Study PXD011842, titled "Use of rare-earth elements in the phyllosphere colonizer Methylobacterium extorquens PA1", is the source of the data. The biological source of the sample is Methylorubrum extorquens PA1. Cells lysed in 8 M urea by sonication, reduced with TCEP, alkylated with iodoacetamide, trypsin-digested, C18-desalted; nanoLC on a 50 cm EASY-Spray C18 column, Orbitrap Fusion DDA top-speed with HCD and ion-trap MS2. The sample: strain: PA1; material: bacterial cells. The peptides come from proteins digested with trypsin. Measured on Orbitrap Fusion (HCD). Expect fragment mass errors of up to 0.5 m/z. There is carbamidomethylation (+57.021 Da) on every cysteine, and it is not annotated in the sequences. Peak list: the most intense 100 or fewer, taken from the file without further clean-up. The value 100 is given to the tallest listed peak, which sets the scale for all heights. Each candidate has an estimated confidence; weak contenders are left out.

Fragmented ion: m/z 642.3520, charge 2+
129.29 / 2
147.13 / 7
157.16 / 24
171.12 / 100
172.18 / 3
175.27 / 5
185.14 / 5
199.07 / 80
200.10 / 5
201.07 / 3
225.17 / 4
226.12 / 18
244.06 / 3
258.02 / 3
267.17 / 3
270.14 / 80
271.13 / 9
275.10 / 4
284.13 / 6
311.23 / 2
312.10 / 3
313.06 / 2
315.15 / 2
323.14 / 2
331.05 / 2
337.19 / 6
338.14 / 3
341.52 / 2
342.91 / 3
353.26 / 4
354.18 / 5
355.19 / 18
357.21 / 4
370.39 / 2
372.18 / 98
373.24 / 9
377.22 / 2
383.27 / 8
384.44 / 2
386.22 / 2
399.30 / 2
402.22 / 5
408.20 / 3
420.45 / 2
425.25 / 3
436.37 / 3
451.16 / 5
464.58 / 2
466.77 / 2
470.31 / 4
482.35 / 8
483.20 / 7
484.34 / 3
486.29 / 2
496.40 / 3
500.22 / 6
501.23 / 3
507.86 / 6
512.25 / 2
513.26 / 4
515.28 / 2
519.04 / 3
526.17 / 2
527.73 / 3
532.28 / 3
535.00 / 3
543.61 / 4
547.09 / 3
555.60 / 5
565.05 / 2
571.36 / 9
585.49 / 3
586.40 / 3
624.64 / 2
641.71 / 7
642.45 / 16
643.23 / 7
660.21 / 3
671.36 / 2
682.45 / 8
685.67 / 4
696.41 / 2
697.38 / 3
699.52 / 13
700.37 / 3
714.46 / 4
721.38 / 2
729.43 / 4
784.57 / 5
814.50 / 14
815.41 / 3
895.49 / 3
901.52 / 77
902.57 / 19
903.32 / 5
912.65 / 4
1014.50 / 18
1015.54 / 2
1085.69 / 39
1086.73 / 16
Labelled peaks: y1 = 147.13 | y2 = 275.10 | y3 = 372.18 | y4 = 500.22 | y5 = 571.36 | y6 = 699.52 | y7 = 814.50 | y8 = 901.52 | y9 = 1014.50 | y10 = 1085.69 | b2 = 199.07 | b3 = 270.14 | b4 = 383.27 | b5 = 470.31 | b8 = 784.57 | y3-18 = 354.18 | b7-17 = 696.41 | b9-17 = 895.49 | a2 = 171.12 | a4 or y3-17 = 355.19 | y3 iso1 = 373.24 | b4 iso1 = 384.44 | y6 iso1 = 700.37 | y7 iso1 = 815.41 | y8 iso1 = 902.57 | y9 iso1 = 1015.54 | y10 iso1 = 1086.73
Proposed peptide: VVAISDQAQPQK (confidence 99%)
PTMs: none | Chemical formula: C55H94N16O19 | Theoretical neutral mass: 1282.6881 Da | Error: +1.0 ppm | Explained intensity: 68% | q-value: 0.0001 | Protein: Phosphate-specific transport system accessory protein PhoU (phoU, A0A1S1P8I1) | Species: Methylorubrum extorquens | Observed mass: 1282.689 Da